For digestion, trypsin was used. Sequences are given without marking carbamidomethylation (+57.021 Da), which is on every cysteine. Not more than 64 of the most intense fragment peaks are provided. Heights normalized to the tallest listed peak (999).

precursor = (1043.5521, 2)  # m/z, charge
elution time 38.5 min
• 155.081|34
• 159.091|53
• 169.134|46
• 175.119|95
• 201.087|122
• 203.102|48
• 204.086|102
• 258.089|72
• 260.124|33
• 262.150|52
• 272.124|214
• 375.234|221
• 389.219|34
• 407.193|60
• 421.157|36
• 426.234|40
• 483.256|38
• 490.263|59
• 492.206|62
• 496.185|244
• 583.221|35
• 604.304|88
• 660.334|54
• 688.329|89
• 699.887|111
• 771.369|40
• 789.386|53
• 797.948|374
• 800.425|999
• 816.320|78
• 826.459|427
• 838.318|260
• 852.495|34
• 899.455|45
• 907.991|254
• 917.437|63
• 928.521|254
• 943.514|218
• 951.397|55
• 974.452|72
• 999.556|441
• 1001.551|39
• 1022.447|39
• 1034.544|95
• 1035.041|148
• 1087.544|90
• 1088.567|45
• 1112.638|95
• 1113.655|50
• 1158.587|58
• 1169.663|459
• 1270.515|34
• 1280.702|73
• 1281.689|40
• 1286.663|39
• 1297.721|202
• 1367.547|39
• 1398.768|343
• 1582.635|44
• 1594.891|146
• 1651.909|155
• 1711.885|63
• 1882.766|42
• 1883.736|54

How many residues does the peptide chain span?
Number of residues: 20.

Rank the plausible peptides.
AEAYGPVTQGIAKPVNDLSR
Chance of being right: 99%

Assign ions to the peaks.
800.43 = y7, 1169.66 = y11, 999.56 = y9, 826.46 = y16(2+), 797.95 = y15(2+), 1398.77 = y13, 907.99 = y17(2+), 928.52 = y8, 375.23 = y3, 943.51 = y18(2+), 272.12 = b3, 1297.72 = y12, 1651.91 = y16, 1035.04 = precursor-NH3(2+), 1594.89 = y15, 201.09 = b2, 699.89 = y13(2+), 1034.54 = precursor-H2O(2+), 175.12 = y1, 1112.64 = y10, 1087.54 = b11, 688.33 = b7, 604.30 = y5, 1280.70 = y12-NH3, 974.45 = b10, 917.44 = b9, 492.21 = b5, 490.26 = y4, 1158.59 = b12, 660.33 = a7, 262.15 = y2, 771.37 = b8-H2O, 426.23 = internal PVTQ, 1286.66 = b13, 483.26 = internal PVTQG, 155.08 = internal GP

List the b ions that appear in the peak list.
b2, b3, b5, b7, b9, b10, b11, b12 and b13.

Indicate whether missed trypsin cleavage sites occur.
No site was missed.